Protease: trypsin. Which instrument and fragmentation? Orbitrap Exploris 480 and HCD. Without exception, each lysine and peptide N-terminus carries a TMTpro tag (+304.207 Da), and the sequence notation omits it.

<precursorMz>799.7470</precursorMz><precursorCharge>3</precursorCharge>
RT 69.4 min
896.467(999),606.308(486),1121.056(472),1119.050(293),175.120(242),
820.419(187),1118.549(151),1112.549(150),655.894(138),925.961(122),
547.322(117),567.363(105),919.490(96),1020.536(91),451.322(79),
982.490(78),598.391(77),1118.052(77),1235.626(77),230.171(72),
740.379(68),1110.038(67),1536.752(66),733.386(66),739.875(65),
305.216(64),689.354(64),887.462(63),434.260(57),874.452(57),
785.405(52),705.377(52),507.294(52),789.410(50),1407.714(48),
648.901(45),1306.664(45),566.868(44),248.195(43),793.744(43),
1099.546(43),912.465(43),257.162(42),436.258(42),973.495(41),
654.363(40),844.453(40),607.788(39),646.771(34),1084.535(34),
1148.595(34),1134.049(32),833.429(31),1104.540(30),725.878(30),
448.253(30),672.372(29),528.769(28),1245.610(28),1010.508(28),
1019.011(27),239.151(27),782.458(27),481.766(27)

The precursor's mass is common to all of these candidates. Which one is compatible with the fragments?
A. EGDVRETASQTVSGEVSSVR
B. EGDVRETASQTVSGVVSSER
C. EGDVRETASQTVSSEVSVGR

Result: A, EGDVRETASQTVSGEVSSVR.

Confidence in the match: 0.99
Labelled peaks: 175.120 [y(1)] | 257.162 [y(2)-17] | 305.216 [intact tag] | 434.260 [b(1)] | 448.253 [y(4)] | 547.322 [y(5)] | 606.308 [b(3)] | 689.354 [b(10)^2] | 705.377 [b(4)] | 733.386 [y(7)] | 739.875 [b(11)^2] | 740.379 [b(11)^2+i] | 789.410 [b(12)^2] | 793.744 [parent-18^3] | 820.419 [y(8)] | 844.453 [b(5)-17] | 887.462 [y(17)-18^2] | 896.467 [y(17)^2] | 919.490 [y(9)] | 925.961 [b(15)^2] | 973.495 [b(6)-17] | 982.490 [y(19)^2] | 1019.011 [b(17)^2] | 1020.536 [y(10)] | 1148.595 [y(11)] | 1235.626 [y(12)] | 1306.664 [y(13)] | 1407.714 [y(14)] | 1536.752 [y(15)]